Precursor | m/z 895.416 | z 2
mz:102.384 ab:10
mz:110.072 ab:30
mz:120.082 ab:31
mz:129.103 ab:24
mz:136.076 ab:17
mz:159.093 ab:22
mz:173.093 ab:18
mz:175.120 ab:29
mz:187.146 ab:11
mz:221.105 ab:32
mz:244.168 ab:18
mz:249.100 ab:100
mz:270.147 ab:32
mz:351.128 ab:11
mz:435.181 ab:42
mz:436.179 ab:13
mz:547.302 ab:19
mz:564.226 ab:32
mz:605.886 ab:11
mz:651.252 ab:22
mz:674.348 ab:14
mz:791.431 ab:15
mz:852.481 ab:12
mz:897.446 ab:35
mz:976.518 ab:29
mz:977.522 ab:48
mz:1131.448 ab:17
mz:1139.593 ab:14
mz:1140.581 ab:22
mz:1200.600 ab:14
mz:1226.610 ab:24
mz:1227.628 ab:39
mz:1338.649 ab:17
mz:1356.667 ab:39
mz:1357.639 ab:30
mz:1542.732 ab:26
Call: [Gln->pyro-Glu]-QHWESYGQMLLMQR
Reliability: secure
Mods: cyclisation to pyroglutamate on the N-terminus | Chemical formula: C79H116N22O22S2 | Calculated mass: 1788.8076 Da | Bonds covered: 9 of 13 | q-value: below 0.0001 | Taxon: Saccharomyces cerevisiae | Measured neutral mass: 1788.817 Da | Residues whose order the peaks leave open: Q1-H2, M9-L10, L11-Q13
Fragment annotation:
imm(H) 110.072
imm(Y) 136.076
imm(W) 159.093
y1 175.120
a2 221.105
b2 249.100
b3 435.181
b7^2 436.179
y4 547.302
b4 564.226
b5 651.252
y6 791.431
y8 976.518
y9 1139.593
y10 1226.610
y11-NH3 1338.649

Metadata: Derived from Saccharomyces cerevisiae. The proteins underwent trypsin digestion. The peptide ions were fragmented by HCD.